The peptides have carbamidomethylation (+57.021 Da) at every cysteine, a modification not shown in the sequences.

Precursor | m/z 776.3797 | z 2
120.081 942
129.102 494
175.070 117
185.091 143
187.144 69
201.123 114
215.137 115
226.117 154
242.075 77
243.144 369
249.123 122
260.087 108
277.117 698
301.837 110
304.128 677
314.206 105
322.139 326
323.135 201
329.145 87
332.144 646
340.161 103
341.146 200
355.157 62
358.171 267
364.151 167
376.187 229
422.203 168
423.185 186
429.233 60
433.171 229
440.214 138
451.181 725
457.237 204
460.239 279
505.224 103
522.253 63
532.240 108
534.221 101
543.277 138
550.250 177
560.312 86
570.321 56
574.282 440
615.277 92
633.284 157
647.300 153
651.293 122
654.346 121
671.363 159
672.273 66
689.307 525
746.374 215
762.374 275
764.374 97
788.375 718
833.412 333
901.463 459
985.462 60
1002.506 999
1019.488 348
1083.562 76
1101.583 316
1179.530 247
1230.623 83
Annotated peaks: 332.144 (y3 +PSE), 460.239 (y4 +K), 574.282 (y5 +N), 689.307 (y6 +D), 788.375 (y7 +V), 901.463 (y8 +L), 1002.506 (y9 +T), 1101.583 (y10 +V), 1230.623 (y11 +E), 175.070 (b2 +SS), 322.139 (b3 +F), 451.181 (b4 +E), 550.250 (b5 +V), 651.293 (b6 +T), 764.374 (b7 +L), 672.273 (y6-NH3), 1083.562 (y10-H2O), 304.128 (b3-H2O), 433.171 (b4-H2O), 532.240 (b5-H2O), 633.284 (b6-H2O), 746.374 (b7-H2O), 423.185 (a4), 522.253 (a5), 185.091 (internal PS), 187.144 (internal TL-CO), 201.123 (internal VT), 215.137 (internal TL), 243.144 (internal NK), 249.123 (internal FE-CO), 277.117 (internal FE), 314.206 (internal VTL), 329.145 (internal VDN), 358.171 (internal DNK), 364.151 (internal SFE), 376.187 (internal FEV), 429.233 (internal TLVD), 457.237 (internal VDNK), 120.081 (F immonium)
Proposed peptide: SSFEVTLVDNKPSE, 99%
Calculated monoisotopic mass: 1550.7464 Da
Precursor error: -1.0 ppm
Matched intensity: 74%
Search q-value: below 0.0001
Source protein: APP protein (app, Q50JB7)
Location: 195-208
Taxon: Sordaria macrospora
Peptide ends: one end was not made by the enzyme

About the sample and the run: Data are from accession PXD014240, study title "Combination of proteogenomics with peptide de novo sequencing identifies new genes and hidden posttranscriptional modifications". Organism: Sordaria macrospora. Sample conditions: strain: R19027 (wild type); genotype: wild type; genome: PRJNA391581; material: mycelium; time: 7 days; medium: BMM liquid medium; method: trypsin digestion, pH 8. The peptides result from digestion with trypsin.